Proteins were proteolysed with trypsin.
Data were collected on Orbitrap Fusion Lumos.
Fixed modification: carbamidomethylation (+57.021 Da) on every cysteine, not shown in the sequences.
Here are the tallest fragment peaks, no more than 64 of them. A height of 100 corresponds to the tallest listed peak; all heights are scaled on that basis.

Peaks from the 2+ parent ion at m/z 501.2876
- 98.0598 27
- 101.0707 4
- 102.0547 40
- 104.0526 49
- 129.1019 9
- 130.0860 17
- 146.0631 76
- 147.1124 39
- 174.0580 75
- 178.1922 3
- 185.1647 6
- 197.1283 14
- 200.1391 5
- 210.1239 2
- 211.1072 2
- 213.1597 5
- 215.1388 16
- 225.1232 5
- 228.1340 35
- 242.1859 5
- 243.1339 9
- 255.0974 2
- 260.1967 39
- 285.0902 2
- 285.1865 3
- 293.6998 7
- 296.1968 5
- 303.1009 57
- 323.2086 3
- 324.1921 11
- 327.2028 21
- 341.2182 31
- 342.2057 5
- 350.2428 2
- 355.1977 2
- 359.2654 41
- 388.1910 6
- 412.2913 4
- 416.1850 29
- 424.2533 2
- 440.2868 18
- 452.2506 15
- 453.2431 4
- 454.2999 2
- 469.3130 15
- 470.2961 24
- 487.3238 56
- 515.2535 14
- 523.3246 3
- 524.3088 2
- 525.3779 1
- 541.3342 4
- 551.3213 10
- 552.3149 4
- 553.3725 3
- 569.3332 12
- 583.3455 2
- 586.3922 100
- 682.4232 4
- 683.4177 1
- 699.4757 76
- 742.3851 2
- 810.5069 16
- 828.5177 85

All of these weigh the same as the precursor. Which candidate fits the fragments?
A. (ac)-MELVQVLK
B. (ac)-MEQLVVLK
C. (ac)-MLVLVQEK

(ac)-MELVQVLK, option A.

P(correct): 99%
Assigned peaks: 586.3922 = y5+, 828.5177 = y7+, 699.4757 = y6+, 146.0631 = a1+, 174.0580 = b1+, 303.1009 = b2+, 487.3238 = y4+, 104.0526 = Imm-M, 359.2654 = y3+, 102.0547 = Imm-E, 147.1124 = y1+, 260.1967 = y2+, 228.1340 = VQ internal, 341.2182 = LVQ internal, 416.1850 = b3+, 470.2961 = y4-NH3+, 327.2028 = VQV internal, 440.2868 = LVQV internal, 130.0860 = y1-NH3+, 215.1388 = EL-CO internal, 810.5069 = y7-H2O+, 469.3130 = y4-H2O+, 515.2535 = b4+, 129.1019 = y1-H2O+, 243.1339 = EL internal, 293.6998 = y5++, 185.1647 = LV-CO internal, 388.1910 = a3+, 200.1391 = VQ-CO internal, 242.1859 = y2-H2O+, 213.1597 = LV internal, 225.1232 = EL-H2O internal, 101.0707 = Imm-Q, 285.1865 = y5-NH3++, 350.2428 = y6++, 742.3851 = b6+, 285.0902 = b2-H2O+